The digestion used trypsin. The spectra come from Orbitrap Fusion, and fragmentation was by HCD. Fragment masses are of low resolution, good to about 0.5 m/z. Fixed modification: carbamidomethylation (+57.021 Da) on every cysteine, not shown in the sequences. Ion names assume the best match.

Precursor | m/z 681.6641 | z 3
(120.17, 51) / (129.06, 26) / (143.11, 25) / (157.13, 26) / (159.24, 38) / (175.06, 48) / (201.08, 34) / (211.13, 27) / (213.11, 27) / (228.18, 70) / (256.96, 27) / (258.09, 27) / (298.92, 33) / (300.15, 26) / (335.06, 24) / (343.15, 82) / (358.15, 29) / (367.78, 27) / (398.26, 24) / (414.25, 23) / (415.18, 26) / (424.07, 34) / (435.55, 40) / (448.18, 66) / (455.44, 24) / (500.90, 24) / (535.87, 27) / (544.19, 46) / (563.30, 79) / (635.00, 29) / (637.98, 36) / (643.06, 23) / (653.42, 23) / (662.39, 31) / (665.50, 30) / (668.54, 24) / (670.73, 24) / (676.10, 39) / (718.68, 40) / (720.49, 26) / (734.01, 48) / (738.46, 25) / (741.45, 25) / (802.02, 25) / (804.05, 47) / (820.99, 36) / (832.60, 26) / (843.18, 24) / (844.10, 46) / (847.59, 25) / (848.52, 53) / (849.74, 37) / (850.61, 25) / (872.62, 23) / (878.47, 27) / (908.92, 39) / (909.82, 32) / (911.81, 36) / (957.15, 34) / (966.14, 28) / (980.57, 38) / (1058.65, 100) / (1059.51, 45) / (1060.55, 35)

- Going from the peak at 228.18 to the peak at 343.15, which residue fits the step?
  The match is aspartate (D): gap 114.97, residue mass 115.03.

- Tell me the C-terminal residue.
  Arginine (R)

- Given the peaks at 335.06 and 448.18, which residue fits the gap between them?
  The match is leucine or isoleucine (L/I): gap 113.12, residue mass 113.08.

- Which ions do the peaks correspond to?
  y1 +R 175.06
y2 +C 335.06
y3 +L 448.18
y4 +D 563.30
y5 +V 662.39
y6 +W 848.52
y8 +PI 1058.65
y15^2 908.92
b2 +LN 228.18
b3 +D 343.15
y1-18 157.13
y11-18^2 720.49
b2-17 211.13
a4 414.25
imm F 120.17
imm W 159.24
y8 iso1 1059.51

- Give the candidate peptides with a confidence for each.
  LNDVGSDHFPIWVDLCR - 99%

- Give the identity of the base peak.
  The peak at m/z 1058.65 belongs to y8, i.e. the last 8 residues (PIWVDLCR), charge 1+.